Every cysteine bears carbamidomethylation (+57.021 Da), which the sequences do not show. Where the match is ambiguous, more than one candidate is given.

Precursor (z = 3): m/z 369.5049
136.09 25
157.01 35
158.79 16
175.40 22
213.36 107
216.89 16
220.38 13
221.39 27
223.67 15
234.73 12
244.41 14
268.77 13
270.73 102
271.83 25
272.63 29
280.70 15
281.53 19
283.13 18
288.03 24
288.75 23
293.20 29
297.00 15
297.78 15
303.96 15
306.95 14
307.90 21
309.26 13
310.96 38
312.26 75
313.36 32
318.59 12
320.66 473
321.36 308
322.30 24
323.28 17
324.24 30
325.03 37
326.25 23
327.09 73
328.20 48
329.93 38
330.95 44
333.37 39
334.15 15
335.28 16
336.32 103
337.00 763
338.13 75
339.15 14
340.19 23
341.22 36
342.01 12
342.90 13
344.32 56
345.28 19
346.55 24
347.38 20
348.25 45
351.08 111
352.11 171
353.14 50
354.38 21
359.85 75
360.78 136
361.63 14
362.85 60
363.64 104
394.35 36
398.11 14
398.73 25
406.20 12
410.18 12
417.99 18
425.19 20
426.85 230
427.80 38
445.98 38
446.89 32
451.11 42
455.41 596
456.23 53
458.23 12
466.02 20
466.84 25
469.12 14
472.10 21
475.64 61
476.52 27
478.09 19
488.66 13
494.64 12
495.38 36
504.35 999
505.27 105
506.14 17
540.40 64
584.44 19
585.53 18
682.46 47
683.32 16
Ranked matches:
* VGGS(ph)SVDLHR [moderate, 80%]
* VGGSS(ph)VDLHR [very weak, 20%]
Same sequence; the site is what is uncertain.
Measured neutral mass: 1105.493 Da
What each peak is for the first candidate: y2 = 312.26; y3 2+ = 213.36; y4 = 540.40; y4 2+ = 270.73; y5 2+ = 320.66; y9 2+ = 504.35; y8-H3PO4 2+ = 426.85; y9-H3PO4 2+ = 455.41; precursor-H3PO4 3+ = 337.00

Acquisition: Sample source (organism): Mus musculus. Sample details: material: heart; extract: phosphopeptide enrichment (Fe-IMAC); method: LTQ Orbitrap Velos, CID ion trap MS/MS. Enzyme: trypsin. Fragmentation: CID. Expect fragment mass errors of up to 0.5 m/z.